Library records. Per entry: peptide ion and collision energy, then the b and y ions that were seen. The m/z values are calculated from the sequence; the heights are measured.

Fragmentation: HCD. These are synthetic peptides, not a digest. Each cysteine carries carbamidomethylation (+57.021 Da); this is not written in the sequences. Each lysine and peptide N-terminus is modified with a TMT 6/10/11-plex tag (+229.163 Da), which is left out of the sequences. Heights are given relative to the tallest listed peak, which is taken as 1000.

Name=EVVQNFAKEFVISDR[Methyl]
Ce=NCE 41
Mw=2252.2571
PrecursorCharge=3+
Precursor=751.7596
mz	norm. int.	Ion
189.135	1000	y1
359.213	720	b1
458.281	550	b2
557.350	380	b3
752.432	360	b9²⁺
685.408	230	b4
799.451	180	b5
825.966	150	b10²⁺
750.414	140	y6
879.457	110	y7
504.278	100	y4
391.194	90	y3
687.911	80	b8²⁺
946.520	80	b6
304.162	70	y2
603.346	70	y5
1017.557	70	b7
727.914	60	y10²⁺
875.501	60	b11²⁺
898.499	60	y13²⁺
654.380	50	y9²⁺
848.965	50	y12²⁺
1033.072	50	b14²⁺
618.861	40	y8²⁺
784.935	40	y11²⁺
948.033	40	y14²⁺
1307.752	40	y9
1236.715	20	y8
1454.820	20	y10
1568.863	20	y11
932.043	10	b12²⁺
//

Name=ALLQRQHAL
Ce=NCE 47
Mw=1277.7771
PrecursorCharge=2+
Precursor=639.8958
mz	norm. int.	Ion
414.291	1000	b2
527.375	860	b3
301.207	850	b1
655.434	460	b4
340.198	360	y3
406.271	280	b5²⁺
811.535	160	b5
865.500	140	y7
538.830	120	b7²⁺
752.416	110	y6
978.584	90	y8
624.358	70	y5
470.301	50	b6²⁺
132.102	40	y1
203.139	40	y2
468.257	40	y4
574.349	20	b8²⁺
//

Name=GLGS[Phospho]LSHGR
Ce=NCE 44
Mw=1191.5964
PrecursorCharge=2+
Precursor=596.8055
mz	norm. int.	Ion
175.119	1000	y1
287.192	460	b1
232.140	300	y2
400.276	260	b2
369.199	230	y3
457.297	220	b3
569.315	200	y5
456.231	150	y4
//